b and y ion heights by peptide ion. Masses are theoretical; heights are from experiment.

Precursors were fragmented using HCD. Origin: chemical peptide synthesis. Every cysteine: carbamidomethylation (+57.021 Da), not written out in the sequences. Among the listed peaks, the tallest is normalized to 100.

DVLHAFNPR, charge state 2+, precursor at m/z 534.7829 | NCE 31
175.119 3 y(1)+; 215.103 27 b(2)+; 272.172 7 y(2)+;
328.187 3 b(3)+; 371.193 100 y(6)++; 386.215 6 y(3)+;
427.735 44 y(7)++; 465.246 17 b(4)+; 477.269 7 y(8)++;
533.283 30 y(4)+; 536.283 10 b(5)+; 604.320 72 y(5)+;
683.351 2 b(6)+; 741.379 46 y(6)+; 797.394 3 b(7)+;
854.463 11 y(7)+

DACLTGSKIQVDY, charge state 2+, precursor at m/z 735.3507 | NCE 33
182.081 46 y(1)+; 187.071 21 b(2)+; 297.108 48 y(2)+;
347.102 100 b(3)+; 396.177 4 y(3)+; 417.195 1 b(8)++;
460.186 9 b(4)+; 524.235 4 y(4)+; 537.766 1 b(10)++;
561.234 9 b(5)+; 618.255 2 b(6)+; 637.319 1 y(5)+;
705.287 3 b(7)+; 765.414 4 y(6)+; 833.382 2 b(8)+;
852.446 3 y(7)+; 909.468 8 y(8)+; 946.466 7 b(9)+;
1010.515 11 y(9)+; 1074.525 6 b(10)+; 1123.599 3 y(10)+;
1173.593 2 b(11)+

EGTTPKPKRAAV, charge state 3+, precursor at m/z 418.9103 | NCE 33
118.086 3 y(1)+; 321.208 10 y(6)++; 385.256 12 y(7)++;
416.262 3 y(4)+; 433.782 42 y(8)++; 484.306 18 y(9)++;
534.830 3 y(10)++; 544.357 6 y(5)+; 563.341 9 y(11)++;
569.322 3 b(11)++; 641.409 100 y(6)+; 769.504 6 y(7)+;
866.557 8 y(8)+

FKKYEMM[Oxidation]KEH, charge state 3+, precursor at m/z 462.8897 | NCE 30
156.077 93 y(1)+; 276.171 23 b(2)+; 280.628 4 y(4)++;
285.119 16 y(2)+; 346.149 14 y(5)++; 348.689 5 b(5)++;
413.214 25 y(3)+; 414.210 19 b(6)++; 487.727 6 b(7)++;
492.202 17 y(7)++; 551.775 7 b(8)++; 556.249 100 y(8)++;
560.250 20 y(4)+; 620.297 69 y(9)++; 691.290 19 y(5)+;
696.372 10 b(5)+; 820.333 10 y(6)+; 983.396 18 y(7)+

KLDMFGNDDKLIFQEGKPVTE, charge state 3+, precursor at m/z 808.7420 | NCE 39
148.060 35 y(1)+; 242.186 17 b(2)+; 249.108 100 y(2)+;
348.177 4 y(3)+; 357.213 43 b(3)+; 445.229 70 y(4)+;
488.254 17 b(4)+; 635.322 17 b(5)+; 639.313 9 b(11)++;
692.344 9 b(6)+; 759.388 4 y(7)+; 806.387 9 b(7)+;
921.413 22 b(8)+; 1034.515 9 y(9)+; 1036.440 43 b(9)+;
1164.535 9 b(10)+